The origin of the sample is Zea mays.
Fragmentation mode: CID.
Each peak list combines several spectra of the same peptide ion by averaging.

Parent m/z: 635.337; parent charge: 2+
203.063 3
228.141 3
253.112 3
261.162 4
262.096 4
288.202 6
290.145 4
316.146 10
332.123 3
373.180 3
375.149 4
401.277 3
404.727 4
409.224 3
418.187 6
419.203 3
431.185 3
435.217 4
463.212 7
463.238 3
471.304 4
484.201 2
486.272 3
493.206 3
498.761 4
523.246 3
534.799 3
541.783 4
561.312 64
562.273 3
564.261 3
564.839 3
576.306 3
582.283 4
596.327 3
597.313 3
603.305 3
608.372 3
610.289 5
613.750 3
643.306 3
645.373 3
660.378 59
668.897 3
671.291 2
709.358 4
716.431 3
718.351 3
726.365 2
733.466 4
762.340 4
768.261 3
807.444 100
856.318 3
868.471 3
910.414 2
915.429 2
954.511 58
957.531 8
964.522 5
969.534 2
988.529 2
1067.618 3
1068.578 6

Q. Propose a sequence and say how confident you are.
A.
- SDLFFVC(+57.02)LLR, high

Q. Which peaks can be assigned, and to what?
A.
807.444: y6
561.312: y4
660.378: y5
954.511: y7
316.146: b3
463.212: b4
288.202: y2
610.289: b5
582.283: a5
435.217: a4
709.358: b6
203.063: b2
373.180: internal VC(+57.02)L
523.246: internal DLFF
486.272: internal VC(+57.02)LL
401.277: y3

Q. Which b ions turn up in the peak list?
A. b2, b3, b4, b5 and b6.

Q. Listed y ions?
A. y2, y3, y4, y5, y6 and y7.

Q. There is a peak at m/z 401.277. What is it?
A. mz=401.277; ion=y3; description=the last 3 residues (LLR), charge 1+

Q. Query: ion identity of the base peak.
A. The signal at m/z 807.444 corresponds to y6, namely the last 6 residues (FVCLLR), charge 1+.